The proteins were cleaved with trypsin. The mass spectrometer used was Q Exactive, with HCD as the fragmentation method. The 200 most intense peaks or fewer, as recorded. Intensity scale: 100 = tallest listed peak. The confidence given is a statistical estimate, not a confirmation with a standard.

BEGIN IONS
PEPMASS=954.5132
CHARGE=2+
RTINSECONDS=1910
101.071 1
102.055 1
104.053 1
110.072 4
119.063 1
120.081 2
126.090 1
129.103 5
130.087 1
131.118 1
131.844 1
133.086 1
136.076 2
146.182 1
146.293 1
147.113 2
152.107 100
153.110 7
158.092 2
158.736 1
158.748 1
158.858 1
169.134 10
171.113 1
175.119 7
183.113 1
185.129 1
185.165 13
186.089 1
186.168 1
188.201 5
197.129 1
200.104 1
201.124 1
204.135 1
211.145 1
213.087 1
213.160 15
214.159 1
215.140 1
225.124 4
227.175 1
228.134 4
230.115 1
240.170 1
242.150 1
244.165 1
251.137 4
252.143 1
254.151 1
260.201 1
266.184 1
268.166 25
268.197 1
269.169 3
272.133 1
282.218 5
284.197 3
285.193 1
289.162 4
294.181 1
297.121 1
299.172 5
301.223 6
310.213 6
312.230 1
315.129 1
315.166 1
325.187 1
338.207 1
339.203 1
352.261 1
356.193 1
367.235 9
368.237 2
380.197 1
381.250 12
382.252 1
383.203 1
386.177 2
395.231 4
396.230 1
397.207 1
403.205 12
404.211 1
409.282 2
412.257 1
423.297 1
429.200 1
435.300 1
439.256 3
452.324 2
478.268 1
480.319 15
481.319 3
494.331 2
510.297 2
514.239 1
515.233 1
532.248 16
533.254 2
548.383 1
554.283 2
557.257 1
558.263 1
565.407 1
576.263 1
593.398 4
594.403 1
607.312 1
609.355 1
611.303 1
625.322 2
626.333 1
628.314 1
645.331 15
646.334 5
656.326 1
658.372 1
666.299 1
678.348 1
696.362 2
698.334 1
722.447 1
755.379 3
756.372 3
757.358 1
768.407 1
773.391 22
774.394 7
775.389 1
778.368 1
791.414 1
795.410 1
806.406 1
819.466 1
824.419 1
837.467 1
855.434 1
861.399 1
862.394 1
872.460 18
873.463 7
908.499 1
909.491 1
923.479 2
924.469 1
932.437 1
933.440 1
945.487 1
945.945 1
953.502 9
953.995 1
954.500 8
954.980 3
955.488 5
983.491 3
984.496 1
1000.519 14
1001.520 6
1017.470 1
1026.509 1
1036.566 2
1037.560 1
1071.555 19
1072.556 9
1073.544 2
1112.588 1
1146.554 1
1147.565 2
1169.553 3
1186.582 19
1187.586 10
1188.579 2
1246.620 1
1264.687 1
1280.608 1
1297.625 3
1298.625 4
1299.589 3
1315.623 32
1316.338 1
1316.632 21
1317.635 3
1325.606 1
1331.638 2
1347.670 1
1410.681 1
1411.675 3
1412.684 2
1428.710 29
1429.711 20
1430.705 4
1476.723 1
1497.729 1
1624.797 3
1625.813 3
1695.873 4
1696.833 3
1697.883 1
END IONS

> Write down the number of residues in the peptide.
16 residues long.

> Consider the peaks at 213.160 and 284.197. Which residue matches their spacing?
Observed difference: 71.037. Matching residue: alanine (A). Residue mass: 71.037.

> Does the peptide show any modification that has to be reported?
Yes, the peptide is modified: crotonylation on K4.

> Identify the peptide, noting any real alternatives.
LVAK(cr)LEDAQVQLENNR
ID confidence: 99%

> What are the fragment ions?
101.071: imm. Q
102.055: imm. E
158.092: y1-NH3
171.113: internal VA
175.119: y1
185.165: a2
186.168: a2 isotope
200.104: internal AQ
213.160: b2
228.134: internal QV
240.170: internal AK(cr)-CO
242.150: internal QL
266.184: b3-H2O
268.166: internal AK(cr)
269.169: internal AK(cr) isotope
272.133: y2-NH3
282.218: internal K(cr)L-CO
284.197: b3
289.162: y2
299.172: internal AQV
310.213: internal K(cr)L
315.129: internal DAQ
356.193: internal QVQ
367.235: internal VAK(cr)
368.237: internal VAK(cr) isotope
381.250: internal AK(cr)L
382.252: internal AK(cr)L isotope
386.177: y3-NH3
403.205: y3
404.211: y3 isotope
429.200: internal LEDA
439.256: internal K(cr)LE
452.324: a4
480.319: b4
481.319: b4 isotope
514.239: y4-H2O
532.248: y4
533.254: y4 isotope
554.283: internal K(cr)LED
565.407: a5
593.398: b5
594.403: b5 isotope
645.331: y5
646.334: y5 isotope
722.447: b6
755.379: y6-H2O
756.372: y6-NH3
773.391: y6
774.394: y6 isotope
819.466: b7-H2O
837.467: b7
855.434: y7-NH3
872.460: y7
873.463: y7 isotope
983.491: y8-NH3
984.496: y8-NH3 isotope
1000.519: y8
1001.520: y8 isotope
1036.566: b9
1071.555: y9
1072.556: y9 isotope
1169.553: y10-NH3
1186.582: y10
1187.586: y10 isotope
1188.579: y10 2nd isotope
1297.625: y11-H2O
1298.625: y11-H2O isotope
1315.623: y11
1316.632: y11 isotope
1317.635: y11 2nd isotope
1411.675: y12-NH3
1412.684: y12-NH3 isotope
1428.710: y12
1429.711: y12 isotope
1430.705: y12 2nd isotope
1695.873: y14

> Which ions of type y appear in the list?
y1, y2, y3, y4, y5, y6, y7, y8, y9, y10, y11, y12 and y14.

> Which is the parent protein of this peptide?
Endoribonuclease YicC (yicC, P23839), residues 185 to 200.

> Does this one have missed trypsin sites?
No.